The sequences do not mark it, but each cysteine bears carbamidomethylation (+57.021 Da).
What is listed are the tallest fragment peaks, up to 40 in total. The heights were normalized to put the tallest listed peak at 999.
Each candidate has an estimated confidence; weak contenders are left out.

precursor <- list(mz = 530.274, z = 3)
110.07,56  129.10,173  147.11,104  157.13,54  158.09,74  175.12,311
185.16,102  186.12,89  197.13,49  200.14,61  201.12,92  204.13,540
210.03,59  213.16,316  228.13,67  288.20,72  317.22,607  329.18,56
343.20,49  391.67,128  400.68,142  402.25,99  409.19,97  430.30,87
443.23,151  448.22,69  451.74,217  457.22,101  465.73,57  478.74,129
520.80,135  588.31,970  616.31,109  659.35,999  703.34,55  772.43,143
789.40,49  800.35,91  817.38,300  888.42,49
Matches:
- RKESDSNLAGENIR, probability 99%
Modified residues: none
Formula: C63H109N23O25
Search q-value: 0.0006
Neutral mass: 1587.800 Da
Order not fixed by the main ion series: R1-D5, G10-E11
Assignments:
- y6, 659.35
- y5, 588.31
- y1, 175.12
- b7, 817.38
- y7, 772.43
- b7-NH3++, 400.68
- y9-NH3++, 478.74
- b5, 616.31
- b8-NH3++, 457.22
- y3, 402.25
- b7++, 409.19
- b7-NH3, 800.35
- y1-NH3, 158.09
- y2, 288.20
- internal NL, 228.13
- internal NL-CO, 200.14
- b8++, 465.73
- b6, 703.34

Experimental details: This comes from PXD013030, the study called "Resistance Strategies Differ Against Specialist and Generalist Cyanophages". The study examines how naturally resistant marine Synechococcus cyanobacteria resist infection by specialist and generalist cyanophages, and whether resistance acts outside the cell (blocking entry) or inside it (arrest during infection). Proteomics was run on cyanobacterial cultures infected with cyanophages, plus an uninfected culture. Protease for the digest: trypsin. Acquisition: HCD on Q Exactive.